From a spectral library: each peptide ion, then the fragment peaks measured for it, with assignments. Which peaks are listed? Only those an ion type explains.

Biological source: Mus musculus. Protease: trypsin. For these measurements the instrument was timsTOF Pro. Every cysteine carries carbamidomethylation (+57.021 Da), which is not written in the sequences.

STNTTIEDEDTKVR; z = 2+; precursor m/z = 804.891
• (386.167 1) = b4-H2O
• (404.177 2) = b4
• (487.216 3) = b5-H2O
• (503.332 2) = y4
• (505.227 1) = b5
• (600.301 2) = b6-H2O
• (747.396 4) = y6
• (862.426 6) = y7
• (973.451 2) = y8-H2O
• (991.469 13) = y8
• (1104.555 8) = y9
• (1205.603 6) = y10
• (1288.642 1) = y11-H2O
• (1306.659 5) = y11
• (1403.667 2) = y12-NH3
• (1420.697 9) = y12
• (1521.738 2) = y13
• (1608.771 100) = precursor
Assignment confidence: 0.99

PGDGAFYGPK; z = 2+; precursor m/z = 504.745
• (301.185 8) = y3
• (327.132 3) = b4
• (398.173 3) = b5
• (464.248 12) = y4
• (517.241 4) = a6
• (545.240 6) = b6
• (611.317 15) = y5
• (682.353 8) = y6
• (739.377 26) = y7
• (765.331 3) = b8
• (854.403 38) = y8
• (893.420 5) = y9-H2O
• (911.427 100) = y9
• (1008.482 84) = precursor
Assignment confidence: 0.99

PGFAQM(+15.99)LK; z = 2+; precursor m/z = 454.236
• (407.231 13) = y3
• (471.293 7) = y4-CH4SO
• (494.203 4) = internal FAQM(+15.99)
• (501.247 9) = b5
• (517.278 10) = y4-H2O
• (542.329 24) = y5-CH4SO
• (584.283 16) = b6-CH4SO
• (589.298 6) = y5-NH3
• (606.326 41) = y5
• (648.280 6) = b6
• (689.395 29) = y6-CH4SO
• (746.415 91) = y7-CH4SO
• (753.395 28) = y6
• (761.369 6) = b7
• (810.416 100) = y7
• (907.472 63) = precursor
Assignment confidence: 0.99